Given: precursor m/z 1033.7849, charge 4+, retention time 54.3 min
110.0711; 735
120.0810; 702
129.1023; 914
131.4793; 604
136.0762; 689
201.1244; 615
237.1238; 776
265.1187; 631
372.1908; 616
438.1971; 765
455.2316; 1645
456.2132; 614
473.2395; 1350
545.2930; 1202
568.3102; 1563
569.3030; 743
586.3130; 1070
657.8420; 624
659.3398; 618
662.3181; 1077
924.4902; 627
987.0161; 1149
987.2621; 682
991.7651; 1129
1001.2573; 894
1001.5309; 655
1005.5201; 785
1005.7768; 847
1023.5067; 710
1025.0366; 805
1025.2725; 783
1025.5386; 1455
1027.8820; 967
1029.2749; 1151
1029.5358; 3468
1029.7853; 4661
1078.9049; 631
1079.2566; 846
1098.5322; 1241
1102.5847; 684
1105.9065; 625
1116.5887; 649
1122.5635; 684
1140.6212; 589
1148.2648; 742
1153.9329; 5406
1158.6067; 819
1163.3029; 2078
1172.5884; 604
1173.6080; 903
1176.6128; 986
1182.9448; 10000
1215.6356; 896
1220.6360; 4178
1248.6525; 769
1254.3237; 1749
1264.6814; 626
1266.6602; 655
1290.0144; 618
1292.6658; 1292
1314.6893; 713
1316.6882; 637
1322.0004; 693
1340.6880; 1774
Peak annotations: 545.2930 [y5] | 659.3398 [y6] | 924.4902 [y8] | 1314.6893 [y11] | 657.8420 [y11 2+] | 1153.9329 [y30 3+] | 1182.9448 [y31 3+] | 1220.6360 [y32 3+] | 1254.3237 [y33 3+] | 1005.5201 [y36 4+] | 372.1908 [b4] | 473.2395 [b5] | 1158.6067 [b31 3+] | 129.1023 [y1-H2O] | 201.1244 [y2-NH3] | 455.2316 [b5-H2O] | 456.2132 [b5-NH3] | 568.3102 [b6-H2O] | 569.3030 [b6-NH3] | 1029.2749 [precursor-H2O 4+] | 1029.5358 [precursor-NH3 4+] | 110.0711 [immonium H] | 120.0810 [immonium F] | 136.0762 [immonium Y] | 1005.7768 [y36 4+ iso1] | 1029.7853 [precursor-NH3 4+ iso1]
First choice: LGSNTISPEGETIRTFVGNFIARELDNYLHKNPETAK
Est. probability: 0.60

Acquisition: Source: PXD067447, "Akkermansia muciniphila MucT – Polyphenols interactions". The material is from Akkermansia muciniphila ATCC BAA-835. The sample: strain: MucT (ATCC BAA-835); material: cells; medium: basal medium; treatment: vehicle control; time: 12 h. Proteolytic enzyme: trypsin. The spectra come from Orbitrap Exploris 480, and fragmentation was by HCD.